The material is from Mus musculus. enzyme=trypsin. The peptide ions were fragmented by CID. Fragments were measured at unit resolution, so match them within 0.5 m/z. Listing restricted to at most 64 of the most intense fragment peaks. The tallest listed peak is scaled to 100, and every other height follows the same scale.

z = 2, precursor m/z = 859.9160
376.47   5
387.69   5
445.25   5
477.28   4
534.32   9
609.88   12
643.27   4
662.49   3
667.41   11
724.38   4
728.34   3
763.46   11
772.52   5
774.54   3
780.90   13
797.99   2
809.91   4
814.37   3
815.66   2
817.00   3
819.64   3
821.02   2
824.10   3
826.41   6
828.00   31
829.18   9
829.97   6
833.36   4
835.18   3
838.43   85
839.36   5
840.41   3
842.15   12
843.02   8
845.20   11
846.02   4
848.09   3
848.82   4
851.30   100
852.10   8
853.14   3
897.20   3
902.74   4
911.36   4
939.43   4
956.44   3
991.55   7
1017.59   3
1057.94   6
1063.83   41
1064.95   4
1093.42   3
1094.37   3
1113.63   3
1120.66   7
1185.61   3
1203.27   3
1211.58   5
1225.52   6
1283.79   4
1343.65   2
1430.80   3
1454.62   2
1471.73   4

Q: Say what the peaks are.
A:
- y2, 477.28
- y3, 534.32
- y4, 662.49
- y5, 763.46
- y7, 991.55
- y8, 1120.66
- y9, 1283.79
- y10, 1430.80
- b5, 728.34
- b7, 956.44
- b9, 1185.61
- b11, 1343.65
- b7-NH3, 939.43
- b10-NH3, 1225.52
- parent-H2O++, 851.30

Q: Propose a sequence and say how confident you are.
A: QC[+57.0215]FYEDITQGTK[+229.1629] (99%)

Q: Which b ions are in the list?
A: b5, b7, b9 and b11.